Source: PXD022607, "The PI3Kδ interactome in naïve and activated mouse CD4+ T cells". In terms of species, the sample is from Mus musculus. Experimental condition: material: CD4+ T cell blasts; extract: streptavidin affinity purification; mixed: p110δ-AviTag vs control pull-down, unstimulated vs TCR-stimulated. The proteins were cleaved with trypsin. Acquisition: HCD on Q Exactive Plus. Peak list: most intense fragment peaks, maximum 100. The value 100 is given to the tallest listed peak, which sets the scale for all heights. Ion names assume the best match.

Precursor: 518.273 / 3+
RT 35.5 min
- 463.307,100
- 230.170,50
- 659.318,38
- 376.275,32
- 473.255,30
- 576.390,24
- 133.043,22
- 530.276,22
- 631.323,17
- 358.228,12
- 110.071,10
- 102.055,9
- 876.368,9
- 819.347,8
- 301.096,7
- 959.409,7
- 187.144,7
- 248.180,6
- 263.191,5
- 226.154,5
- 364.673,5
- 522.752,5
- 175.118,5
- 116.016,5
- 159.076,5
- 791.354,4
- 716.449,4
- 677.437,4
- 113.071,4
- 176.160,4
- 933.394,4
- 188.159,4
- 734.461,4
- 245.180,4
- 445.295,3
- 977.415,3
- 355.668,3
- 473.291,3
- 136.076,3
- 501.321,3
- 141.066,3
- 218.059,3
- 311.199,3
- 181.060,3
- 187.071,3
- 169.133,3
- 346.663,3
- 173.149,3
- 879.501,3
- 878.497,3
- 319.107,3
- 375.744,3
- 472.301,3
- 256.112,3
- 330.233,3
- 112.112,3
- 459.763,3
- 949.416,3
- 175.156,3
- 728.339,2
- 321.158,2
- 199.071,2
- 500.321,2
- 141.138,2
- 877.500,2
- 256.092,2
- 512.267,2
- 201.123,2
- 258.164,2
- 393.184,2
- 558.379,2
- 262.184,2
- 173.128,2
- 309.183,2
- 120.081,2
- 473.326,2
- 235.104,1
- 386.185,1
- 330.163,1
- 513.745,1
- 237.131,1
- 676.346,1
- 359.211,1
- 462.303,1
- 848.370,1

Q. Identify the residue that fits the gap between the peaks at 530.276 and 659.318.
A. The match is glutamate (E): gap 129.042, residue mass 129.043.

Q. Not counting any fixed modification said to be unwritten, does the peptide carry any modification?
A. Yes, the peptide is modified: a TMT 6/10/11-plex tag on the N-terminus, carbamidomethylation on C5 and a TMT 6/10/11-plex tag on K10.

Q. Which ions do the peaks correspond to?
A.
y1: 376.275
y2: 463.307
y3: 576.390
y4: 677.437
y5: 734.461
y7^2: 512.267
b1: 358.228
b2: 473.255
b3: 530.276
b4: 659.318
b5: 819.347
b6: 876.368
b7: 977.415
y2-H2O: 445.295
y3-H2O: 558.379
y5-H2O: 716.449
b7-H2O: 959.409
a1: 330.233
a4: 631.323
a5: 791.354
a6: 848.370
a7: 949.416
int(GT-H2O): 141.066
int(GT): 159.076
int(LS-CO): 173.128
int(GE): 187.071
int(LS): 201.123
int(C[Carbamidomethyl]G): 218.059
int(C[Carbamidomethyl]GT-H2O): 301.096
int(C[Carbamidomethyl]GT): 319.107
immonium E: 102.055
immonium C(cam): 133.043
intact tag: 230.170

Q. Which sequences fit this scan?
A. [TMT6plex]-QDGEC[Carbamidomethyl]GTLSK[TMT6plex] 0.99

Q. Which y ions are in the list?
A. y1, y2, y3, y4, y5 and y7.